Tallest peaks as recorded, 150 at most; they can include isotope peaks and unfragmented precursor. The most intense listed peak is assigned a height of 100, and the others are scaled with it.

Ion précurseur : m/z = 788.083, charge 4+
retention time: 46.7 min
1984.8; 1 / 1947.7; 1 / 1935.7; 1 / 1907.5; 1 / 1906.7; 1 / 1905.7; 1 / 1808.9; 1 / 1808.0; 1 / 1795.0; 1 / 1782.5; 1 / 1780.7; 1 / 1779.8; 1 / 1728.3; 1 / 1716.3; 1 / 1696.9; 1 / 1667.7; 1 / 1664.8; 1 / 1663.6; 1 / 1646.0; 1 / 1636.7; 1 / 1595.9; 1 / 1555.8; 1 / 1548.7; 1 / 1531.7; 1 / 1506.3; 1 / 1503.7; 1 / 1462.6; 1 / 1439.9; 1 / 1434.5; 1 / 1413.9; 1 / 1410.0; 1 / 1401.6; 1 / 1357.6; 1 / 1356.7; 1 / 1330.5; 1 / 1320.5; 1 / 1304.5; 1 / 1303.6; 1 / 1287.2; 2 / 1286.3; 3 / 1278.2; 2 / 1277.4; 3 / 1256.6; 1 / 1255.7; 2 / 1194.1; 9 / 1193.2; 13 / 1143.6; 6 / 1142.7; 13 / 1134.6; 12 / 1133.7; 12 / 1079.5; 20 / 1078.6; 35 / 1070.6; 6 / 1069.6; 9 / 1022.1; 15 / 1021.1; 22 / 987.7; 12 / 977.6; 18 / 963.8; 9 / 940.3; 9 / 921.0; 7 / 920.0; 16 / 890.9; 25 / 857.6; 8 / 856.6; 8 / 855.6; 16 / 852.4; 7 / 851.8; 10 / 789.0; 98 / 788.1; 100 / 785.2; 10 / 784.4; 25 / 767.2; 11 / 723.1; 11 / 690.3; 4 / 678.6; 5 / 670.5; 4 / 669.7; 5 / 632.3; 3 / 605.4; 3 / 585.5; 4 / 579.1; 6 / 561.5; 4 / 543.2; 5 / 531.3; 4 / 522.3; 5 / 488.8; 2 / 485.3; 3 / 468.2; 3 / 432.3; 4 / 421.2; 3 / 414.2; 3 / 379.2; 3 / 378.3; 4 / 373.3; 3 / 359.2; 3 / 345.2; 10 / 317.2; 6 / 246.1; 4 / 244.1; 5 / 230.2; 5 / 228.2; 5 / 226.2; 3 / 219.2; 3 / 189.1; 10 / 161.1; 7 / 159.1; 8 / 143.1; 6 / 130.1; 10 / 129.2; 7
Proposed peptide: STGVSFWTQDSDENEQERQSDTEDGSSK
Est. probability: 0.99
Not ruled out: -
Modifications: none | Formula: C126H189N37O58 | Matched intensity: 33% | Cleavages seen: 15 of 27 | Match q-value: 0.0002 | Protein match: Protein phosphatase 1 regulatory subunit 12A (Ppp1r12a, Q9DBR7) | Residues: 851-878 | Organism: Mus musculus | Precursor neutral mass: 3148.303 Da | Order not fixed by the main ion series: S1-T2, N14-Q16, E17-D21, T22-D24, G25-K28
Fragment ions:
y(1)-H2O: 129.2
y(1)-NH3: 130.1
immonium W: 159.1
b(2): 189.1
b(3)-H2O: 228.2
b(3): 246.1
a(4): 317.2
b(4): 345.2
y(4): 378.3
b(5)-H2O: 414.2
b(5): 432.3
b(6): 579.1
y(12)^2: 669.7
y(7): 723.1
y(15)^2: 855.6
y(16)^2: 920.0
y(17)^2: 977.6
y(26)^3: 987.7
y(18)^2: 1021.1
y(19)-H2O^2: 1069.6
y(19)^2: 1078.6
y(20)^2: 1142.7
y(21)^2: 1193.2
b(22)-H2O^2: 1255.7
y(22)^2: 1286.3

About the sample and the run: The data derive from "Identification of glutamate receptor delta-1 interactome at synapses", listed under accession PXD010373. Source organism: Mus musculus. The sample: strain: Swiss; material: brain synaptic membrane fraction; time: postnatal day 15; extract: immunoprecipitation, on-bead tryptic digest. The protease here was trypsin. Data were collected with HCD fragmentation on Orbitrap Fusion Lumos. Fragments were measured at unit resolution, so match them within 0.5 m/z.